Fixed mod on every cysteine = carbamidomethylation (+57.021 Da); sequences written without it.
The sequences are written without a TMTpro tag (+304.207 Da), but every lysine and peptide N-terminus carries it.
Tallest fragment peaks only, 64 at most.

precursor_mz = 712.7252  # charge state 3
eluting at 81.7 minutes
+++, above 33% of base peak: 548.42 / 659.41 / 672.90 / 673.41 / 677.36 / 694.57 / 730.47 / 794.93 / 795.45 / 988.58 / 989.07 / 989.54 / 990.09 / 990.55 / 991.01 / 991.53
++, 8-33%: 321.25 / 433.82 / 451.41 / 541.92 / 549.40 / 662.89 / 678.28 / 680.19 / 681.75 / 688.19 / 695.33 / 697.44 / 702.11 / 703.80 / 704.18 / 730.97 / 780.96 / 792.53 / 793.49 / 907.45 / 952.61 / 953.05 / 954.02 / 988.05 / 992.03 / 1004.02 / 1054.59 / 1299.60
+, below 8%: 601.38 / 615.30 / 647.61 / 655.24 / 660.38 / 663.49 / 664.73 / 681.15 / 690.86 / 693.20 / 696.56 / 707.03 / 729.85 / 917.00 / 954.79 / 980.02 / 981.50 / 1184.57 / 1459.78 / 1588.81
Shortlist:
1. KESEFDDEPK - 99%
PTMs: only the fixed ones | Formula: C76[13C]21H153N15[15N]6O31 | Mass error: -1.4 ppm | Protein: Thyroid hormone receptor-associated protein 3 (THRAP3, Q9Y2W1) | Observed mass: 2135.154 Da | Residues the ladder does not order: K1-E2, S3-E4
Annotated peaks:
- b2++, 433.82
- y1+, 451.41
- b4++, 541.92
- y2+, 548.42
- y2+ iso1, 549.40
- b5++, 615.30
- b6++, 672.90
- y3+, 677.36
- y3+ iso1, 678.28
- parent-H2O+++, 707.03
- b7++, 730.47
- y4+, 792.53
- y4+ iso1, 793.49
- b8++, 794.93
- y5+, 907.45
- y6+, 1054.59
- b7+, 1459.78
- b8+, 1588.81

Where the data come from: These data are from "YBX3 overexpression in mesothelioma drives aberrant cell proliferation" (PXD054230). The sample was sourced from Homo sapiens. Experimental condition: material: cultured cells; extract: OOPS interface (RNA-bound proteins); mixed conditions: mesothelioma patient-derived cell lines 7T, 8T, 13T and healthy primary control cells. Digestion was done with trypsin. Acquired on Orbitrap Fusion Lumos with CID. Fragment tolerance: 0.5 m/z.